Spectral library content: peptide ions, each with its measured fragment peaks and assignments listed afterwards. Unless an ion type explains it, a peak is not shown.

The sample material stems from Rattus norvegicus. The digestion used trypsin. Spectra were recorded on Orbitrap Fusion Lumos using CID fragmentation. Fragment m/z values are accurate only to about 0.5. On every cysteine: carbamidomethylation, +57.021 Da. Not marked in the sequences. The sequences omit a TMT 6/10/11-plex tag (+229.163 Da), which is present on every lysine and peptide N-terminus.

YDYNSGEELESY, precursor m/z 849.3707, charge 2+
269.14 : 14 [y2], 380.14 : 8 [y3-H2O], 398.14 : 7 [y3], 511.27 : 7 [y4],
640.22 : 9 [y5], 671.27 : 11 [b3], 785.36 : 25 [b4], 826.41 : 11 [y7],
840.41 : 100 [parent-H2O++], 872.40 : 11 [b5], 913.45 : 12 [y8], 1058.45 : 40 [b7],
1187.56 : 56 [b8], 1188.62 : 7 [b8 isotope], 1300.59 : 52 [b9], 1429.68 : 51 [b10]
Assignment confidence: near certain, 99%